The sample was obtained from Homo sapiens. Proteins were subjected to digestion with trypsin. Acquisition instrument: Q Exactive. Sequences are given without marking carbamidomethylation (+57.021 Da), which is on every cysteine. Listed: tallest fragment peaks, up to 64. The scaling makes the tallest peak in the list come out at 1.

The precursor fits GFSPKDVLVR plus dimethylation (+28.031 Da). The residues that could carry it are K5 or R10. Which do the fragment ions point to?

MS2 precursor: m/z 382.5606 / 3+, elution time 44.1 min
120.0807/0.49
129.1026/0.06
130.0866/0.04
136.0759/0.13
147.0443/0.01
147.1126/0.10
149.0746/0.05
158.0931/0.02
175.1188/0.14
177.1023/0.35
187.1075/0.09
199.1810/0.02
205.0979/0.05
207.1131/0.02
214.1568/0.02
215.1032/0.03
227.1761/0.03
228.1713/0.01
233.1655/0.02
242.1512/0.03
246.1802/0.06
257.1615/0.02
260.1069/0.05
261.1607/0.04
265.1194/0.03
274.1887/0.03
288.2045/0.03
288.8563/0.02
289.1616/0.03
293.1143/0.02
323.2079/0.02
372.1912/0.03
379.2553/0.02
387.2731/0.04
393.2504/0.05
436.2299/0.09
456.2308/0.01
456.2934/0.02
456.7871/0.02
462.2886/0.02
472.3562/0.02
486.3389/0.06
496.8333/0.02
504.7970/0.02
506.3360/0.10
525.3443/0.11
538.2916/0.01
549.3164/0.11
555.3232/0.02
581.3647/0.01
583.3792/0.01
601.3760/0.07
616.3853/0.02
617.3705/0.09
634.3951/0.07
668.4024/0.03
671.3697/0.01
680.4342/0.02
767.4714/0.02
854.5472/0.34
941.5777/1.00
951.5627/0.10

Assigned site K5: GFSPK[+28.0313]DVLVR. There is a fit between y1+ at 175.1188, y4+ at 486.3389 and y5+ at 601.3760 and K5, and none between y1+ at 175.1188, y4+ at 486.3389 and y5+ at 601.3760 and R10.

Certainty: 90%
Ion assignments: F immonium (120.0807); y1-NH3+ (158.0931); y1+ (175.1188); a2+ (177.1023); int DV-CO (187.1075); b2+ (205.0979); int DV (215.1032); y2-NH3+ (257.1615); y2+ (274.1887); y6++ (379.2553); y3+ (387.2731); y8-H2O++ (462.2886); y4+ (486.3389); int PK[+28.0313]DVL (581.3647); y5+ (601.3760); int PK[+28.0313]DVLV (680.4342); y7+ (854.5472); y8+ (941.5777)